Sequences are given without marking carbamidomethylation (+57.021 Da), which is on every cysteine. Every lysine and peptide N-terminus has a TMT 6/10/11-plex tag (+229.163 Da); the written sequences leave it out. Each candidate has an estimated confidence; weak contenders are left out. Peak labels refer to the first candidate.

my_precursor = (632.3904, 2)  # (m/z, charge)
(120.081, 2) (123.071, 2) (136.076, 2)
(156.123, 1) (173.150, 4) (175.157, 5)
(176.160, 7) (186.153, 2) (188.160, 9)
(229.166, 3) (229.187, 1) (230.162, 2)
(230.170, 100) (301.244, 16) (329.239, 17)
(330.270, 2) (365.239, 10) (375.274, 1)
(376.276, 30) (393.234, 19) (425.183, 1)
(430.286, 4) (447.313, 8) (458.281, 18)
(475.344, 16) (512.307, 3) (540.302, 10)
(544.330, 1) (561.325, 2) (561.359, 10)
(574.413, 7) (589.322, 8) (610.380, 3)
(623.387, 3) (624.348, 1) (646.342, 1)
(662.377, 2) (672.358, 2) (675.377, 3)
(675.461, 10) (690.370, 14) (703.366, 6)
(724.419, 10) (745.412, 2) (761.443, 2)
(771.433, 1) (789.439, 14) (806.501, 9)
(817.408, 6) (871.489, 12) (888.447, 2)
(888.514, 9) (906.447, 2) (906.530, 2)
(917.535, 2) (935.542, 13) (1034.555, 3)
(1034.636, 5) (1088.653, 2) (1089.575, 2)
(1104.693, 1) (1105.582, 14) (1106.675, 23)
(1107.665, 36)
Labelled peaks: 376.276 y_1 +K | 475.344 y_2 +V | 574.413 y_3 +V | 675.461 y_4 +T | 806.501 y_5 +M | 935.542 y_6 +E | 329.239 b_1 +V | 458.281 b_2 +E | 589.322 b_3 +M | 690.370 b_4 +T | 789.439 b_5 +V | 888.514 b_6 +V | 917.535 y_6-H2O | 672.358 b_4-H2O | 771.433 b_5-H2O | 301.244 a_1 | 430.286 a_2 | 561.325 a_3 | 662.377 a_4 | 761.443 a_5 | 623.387 precursor-H2O²⁺ | 230.170 cleaved tag
ID: VEMTVVK
Confidence: firm
Competing matches: n/a
Modified residues: only the fixed ones
Monoisotopic mass: 1262.7674 Da
Mass error: -0.9 ppm
Explained intensity: 55%
Backbone bonds with an ion: 6 of 6
Measured neutral mass: 1262.766 Da
Order not shown by the fragments: none

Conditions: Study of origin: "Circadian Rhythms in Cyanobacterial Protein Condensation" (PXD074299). The sample material stems from Synechococcus elongatus PCC 7942 = FACHB-805. Pellet and supernatant proteins chloroform-methanol extracted, trypsin digested, TMT labelled and fractionated; nano C18 Reprosil column, 180 min ACN gradient, Orbitrap Fusion Lumos DDA top20 HCD. Sample conditions: strain: PCC 7942; time: dusk; extract: soluble supernatant fraction. Enzyme used for proteolysis: trypsin. MS/MS on Orbitrap Fusion Lumos, fragmentation by HCD.